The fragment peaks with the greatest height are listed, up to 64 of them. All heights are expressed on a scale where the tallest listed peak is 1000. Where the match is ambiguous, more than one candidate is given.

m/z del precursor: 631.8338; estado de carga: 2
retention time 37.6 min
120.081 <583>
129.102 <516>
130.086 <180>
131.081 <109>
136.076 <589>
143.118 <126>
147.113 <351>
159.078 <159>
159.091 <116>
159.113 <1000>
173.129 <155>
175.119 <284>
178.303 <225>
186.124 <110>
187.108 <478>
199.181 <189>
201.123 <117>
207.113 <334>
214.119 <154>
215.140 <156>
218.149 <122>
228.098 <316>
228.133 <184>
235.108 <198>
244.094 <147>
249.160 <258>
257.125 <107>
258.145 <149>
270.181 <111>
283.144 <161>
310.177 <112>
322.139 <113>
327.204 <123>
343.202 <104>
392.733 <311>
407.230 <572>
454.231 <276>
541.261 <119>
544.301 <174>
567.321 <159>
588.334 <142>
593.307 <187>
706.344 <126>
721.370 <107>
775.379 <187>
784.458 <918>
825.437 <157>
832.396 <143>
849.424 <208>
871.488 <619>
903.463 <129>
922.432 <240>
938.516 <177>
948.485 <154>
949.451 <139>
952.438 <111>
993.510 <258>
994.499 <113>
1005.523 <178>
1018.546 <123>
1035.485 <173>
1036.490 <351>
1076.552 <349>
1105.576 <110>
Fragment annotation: y1-18 (129.102) | y1-17 (130.086) | Y immonium (136.076) | y1 (147.113) | W immonium (159.091) | a2 (159.113) | b2 (187.108) | internal VAG (228.133) | b3 (258.145) | y2 (310.177) | internal VAGV (327.204) | y3 (407.230) | y4 (593.307) | y5 (721.370) | y6-17 (832.396) | y6 (849.424) | y7 (948.485) | y8 (1005.523) | y9 (1076.552)
Candidate peptides:
- SVAGVQQWPYK: very high
Calculated mass: 1261.6455 Da
Precursor error: +6.0 ppm
Intensity explained: 38%
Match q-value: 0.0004
Neutral mass: 1261.653 Da
Order not shown by the fragments: S1-V2

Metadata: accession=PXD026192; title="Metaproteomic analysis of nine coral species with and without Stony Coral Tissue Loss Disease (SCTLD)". Recorded for this sample: organism: Pseudodiploria strigosa; material: coral nubbin (tissue with skeleton). Proteolysis was carried out with trypsin. Instrument used: Orbitrap Fusion Lumos.